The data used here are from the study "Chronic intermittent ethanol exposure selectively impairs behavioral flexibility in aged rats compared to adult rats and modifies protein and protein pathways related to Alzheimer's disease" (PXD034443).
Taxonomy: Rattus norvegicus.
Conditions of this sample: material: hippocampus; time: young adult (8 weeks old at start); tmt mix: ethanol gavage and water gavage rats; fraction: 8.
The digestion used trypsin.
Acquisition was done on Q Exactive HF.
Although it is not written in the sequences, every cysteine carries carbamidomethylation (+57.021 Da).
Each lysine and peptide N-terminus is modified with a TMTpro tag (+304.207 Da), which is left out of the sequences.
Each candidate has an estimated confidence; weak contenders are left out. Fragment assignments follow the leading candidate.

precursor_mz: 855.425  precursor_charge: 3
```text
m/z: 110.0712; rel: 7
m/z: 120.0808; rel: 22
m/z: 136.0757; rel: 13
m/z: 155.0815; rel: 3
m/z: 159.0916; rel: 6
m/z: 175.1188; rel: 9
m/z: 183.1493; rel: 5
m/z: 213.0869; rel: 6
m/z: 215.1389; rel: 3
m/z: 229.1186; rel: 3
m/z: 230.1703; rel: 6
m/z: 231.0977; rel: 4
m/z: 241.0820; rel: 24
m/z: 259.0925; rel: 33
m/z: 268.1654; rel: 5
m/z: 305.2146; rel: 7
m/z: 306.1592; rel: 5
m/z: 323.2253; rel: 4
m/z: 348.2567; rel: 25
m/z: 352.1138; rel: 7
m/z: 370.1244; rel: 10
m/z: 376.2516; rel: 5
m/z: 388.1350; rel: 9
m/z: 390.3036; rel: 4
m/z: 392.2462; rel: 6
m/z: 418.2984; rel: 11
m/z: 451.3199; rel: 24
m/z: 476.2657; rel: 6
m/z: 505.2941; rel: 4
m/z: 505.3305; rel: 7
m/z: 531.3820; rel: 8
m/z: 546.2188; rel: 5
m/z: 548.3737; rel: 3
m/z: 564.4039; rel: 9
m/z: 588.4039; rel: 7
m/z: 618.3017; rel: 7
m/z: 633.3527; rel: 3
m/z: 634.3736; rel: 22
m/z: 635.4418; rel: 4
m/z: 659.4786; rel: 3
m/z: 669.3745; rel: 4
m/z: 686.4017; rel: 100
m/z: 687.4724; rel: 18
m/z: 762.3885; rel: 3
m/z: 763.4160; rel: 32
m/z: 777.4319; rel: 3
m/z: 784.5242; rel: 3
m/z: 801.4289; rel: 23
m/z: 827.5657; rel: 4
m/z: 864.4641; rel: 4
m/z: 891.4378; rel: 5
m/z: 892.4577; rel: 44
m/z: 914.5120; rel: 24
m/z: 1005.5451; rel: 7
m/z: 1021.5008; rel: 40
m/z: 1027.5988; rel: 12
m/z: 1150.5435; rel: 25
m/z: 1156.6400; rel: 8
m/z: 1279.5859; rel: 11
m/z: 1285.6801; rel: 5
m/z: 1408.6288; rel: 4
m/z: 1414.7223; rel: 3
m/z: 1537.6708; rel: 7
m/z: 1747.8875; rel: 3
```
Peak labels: 175.1188: y1, 213.0869: DP internal, 229.1186: LD internal, 231.0977: EE-CO internal, 241.0820: EE-H2O internal, 259.0925: EE internal, 268.1654: PLG internal, 305.2146: tag ion, 306.1592: y2, 370.1244: EEE-H2O internal, 388.1350: EEE internal, 392.2462: b1, 476.2657: y4, 505.2941: y9-H2O++, 505.3305: b2, 634.3736: b3, 669.3745: y6-NH3, 686.4017: y6, 763.4160: b4, 801.4289: y7, 864.4641: a5, 892.4577: b5, 914.5120: y8, 1021.5008: b6, 1027.5988: y9, 1150.5435: b7, 1156.6400: y10, 1279.5859: b8, 1285.6801: y11, 1408.6288: b9, 1414.7223: y12, 1537.6708: b10
Proposed peptides:
* SLEEEEEEEEILDPLGIMR - near certain
Formula: C103[13C]7H179N23[15N]2O42S
Calculated monoisotopic mass: 2563.2536 Da
Bonds covered: 16 of 18
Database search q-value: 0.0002
Order not shown by the fragments: P14-L15, G16-I17